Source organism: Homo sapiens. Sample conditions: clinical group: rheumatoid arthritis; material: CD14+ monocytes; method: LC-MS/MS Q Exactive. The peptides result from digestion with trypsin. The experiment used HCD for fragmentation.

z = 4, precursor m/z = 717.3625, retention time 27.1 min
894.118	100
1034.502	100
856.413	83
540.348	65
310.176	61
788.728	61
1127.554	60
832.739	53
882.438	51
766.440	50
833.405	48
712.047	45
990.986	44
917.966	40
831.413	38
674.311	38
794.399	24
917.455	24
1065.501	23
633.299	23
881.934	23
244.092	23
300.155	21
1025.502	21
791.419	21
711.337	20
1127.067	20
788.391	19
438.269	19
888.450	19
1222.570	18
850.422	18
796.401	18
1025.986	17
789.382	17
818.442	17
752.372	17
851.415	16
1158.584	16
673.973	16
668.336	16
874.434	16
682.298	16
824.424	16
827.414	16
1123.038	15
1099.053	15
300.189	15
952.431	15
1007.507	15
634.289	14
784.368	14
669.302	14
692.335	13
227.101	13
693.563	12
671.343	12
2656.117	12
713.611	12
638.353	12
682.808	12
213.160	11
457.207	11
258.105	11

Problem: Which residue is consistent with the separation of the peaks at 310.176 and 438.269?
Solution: The two peaks differ by 128.093; this matches lysine (K), residue mass 128.095.

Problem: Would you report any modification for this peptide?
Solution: No, nothing to report.

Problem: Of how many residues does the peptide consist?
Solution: Peptide length = 26 residues.

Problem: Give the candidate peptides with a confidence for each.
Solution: SVLADQGKSFATASHRNTEEEGLKYK
Probability: 0.99

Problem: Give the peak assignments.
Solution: 894.12 = y24+++; 1034.50 = y18++; 856.41 = y23+++; 310.18 = y2; 832.74 = y22+++; 990.99 = y17++; 831.41 = y14++; 794.40 = y21+++; 917.46 = y16++; 1065.50 = b20++; 881.93 = y15++; 244.09 = DQ internal; 300.16 = LAD internal; 1025.50 = y18-H2O++; 1127.07 = y20++; 438.27 = y3; 1025.99 = y18-NH3++; 752.37 = y12++; 300.19 = b3; 671.34 = b7; 213.16 = VL internal